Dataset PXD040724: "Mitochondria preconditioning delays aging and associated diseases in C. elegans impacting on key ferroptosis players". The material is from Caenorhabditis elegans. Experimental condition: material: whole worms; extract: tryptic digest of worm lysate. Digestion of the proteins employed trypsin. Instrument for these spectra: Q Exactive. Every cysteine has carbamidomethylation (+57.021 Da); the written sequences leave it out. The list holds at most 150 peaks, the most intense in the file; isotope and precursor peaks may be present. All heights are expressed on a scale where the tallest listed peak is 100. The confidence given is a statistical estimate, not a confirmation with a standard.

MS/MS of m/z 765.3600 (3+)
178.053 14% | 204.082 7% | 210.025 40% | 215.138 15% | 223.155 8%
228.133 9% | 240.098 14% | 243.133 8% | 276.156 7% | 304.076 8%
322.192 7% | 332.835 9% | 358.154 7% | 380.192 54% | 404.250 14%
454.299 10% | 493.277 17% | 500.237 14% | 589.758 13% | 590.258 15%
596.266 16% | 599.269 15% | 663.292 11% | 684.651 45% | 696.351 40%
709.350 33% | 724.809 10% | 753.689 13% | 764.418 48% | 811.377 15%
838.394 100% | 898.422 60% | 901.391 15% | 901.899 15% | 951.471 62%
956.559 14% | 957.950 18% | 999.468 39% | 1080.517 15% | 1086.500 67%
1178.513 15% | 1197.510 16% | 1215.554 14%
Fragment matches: 276.16 -> y2 +EK | 404.25 -> y3 +K | 696.35 -> y5 +YE | 811.38 -> y6 +D | 898.42 -> y7 +S | 999.47 -> y8 +T | 500.24 -> y8++ | 1086.50 -> y9 +S | 901.39 -> y15++ | 957.95 -> y16++ +I | 684.65 -> y17+++ +H | 243.13 -> b2 +IE | 380.19 -> b3 +H | 493.28 -> b4 +I | 709.35 -> b6 +TD | 838.39 -> b7 +E | 951.47 -> b8 +I | 1080.52 -> b9 +E | 1197.51 -> y10-NH3 | 599.27 -> y10-NH3++ | 663.29 -> y11-H2O++ | 215.14 -> a2 | 901.90 -> y15++ 13C
Best hit: IEHITDEIEQSTSDYEKEK (99%)
Theoretical neutral mass: 2293.0598 Da
Precursor error: -0.7 ppm
Backbone bonds with an ion: 14 of 18
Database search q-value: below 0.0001